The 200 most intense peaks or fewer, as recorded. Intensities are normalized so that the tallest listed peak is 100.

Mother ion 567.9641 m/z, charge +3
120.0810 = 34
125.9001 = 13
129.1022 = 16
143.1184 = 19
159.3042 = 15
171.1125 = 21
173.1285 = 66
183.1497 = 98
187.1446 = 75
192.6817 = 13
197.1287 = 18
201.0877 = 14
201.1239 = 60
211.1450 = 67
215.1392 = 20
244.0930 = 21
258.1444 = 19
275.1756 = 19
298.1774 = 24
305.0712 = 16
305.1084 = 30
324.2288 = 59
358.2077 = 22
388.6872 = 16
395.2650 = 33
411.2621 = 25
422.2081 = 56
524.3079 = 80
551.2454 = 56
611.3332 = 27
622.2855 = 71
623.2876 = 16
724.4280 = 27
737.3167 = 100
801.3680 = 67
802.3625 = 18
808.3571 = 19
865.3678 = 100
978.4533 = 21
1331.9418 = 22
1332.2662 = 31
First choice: ISPILAEIGADAEM[Oxidation]QK
Certainty: 0.99
Chemical formula: C73H124N18O26S; Precursor mass error: +2.9 ppm; Matched intensity: 73%; Bonds covered: 11 of 15; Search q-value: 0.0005; From protein: Eukaryotic translation initiation factor 3 subunit A (TIF32, A0A8S8ZVP5)
Labelled peaks: 737.3167 = y_6; 865.3678 = y_8; 183.1497 = internal-PI-CO; 524.3079 = internal-PILAE; 622.2855 = y_5; 211.1450 = internal-PI; 173.1285 = a_2; 201.1239 = b_2; 324.2288 = internal-PIL; 551.2454 = y_4; 422.2081 = y_3; 395.2650 = internal-PILA; 724.4280 = b_7; 411.2621 = b_4; 298.1774 = b_3; 358.2077 = y_3-CH4SO; 244.0930 = internal-GAD; 978.4533 = y_9; 171.1125 = internal-IG; 143.1184 = internal-IG-CO; 258.1444 = y_2-NH3; 808.3571 = y_7; 275.1756 = y_2; 623.2876 = y_5 iso1; 129.1022 = y_1-H2O; 201.0877 = internal-AE

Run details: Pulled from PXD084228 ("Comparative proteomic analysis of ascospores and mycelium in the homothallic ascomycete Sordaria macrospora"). Organism(s): Sordaria macrospora. The peptides result from digestion with trypsin. The peptide ions were fragmented by HCD; the mass spectrometer was Q Exactive HF.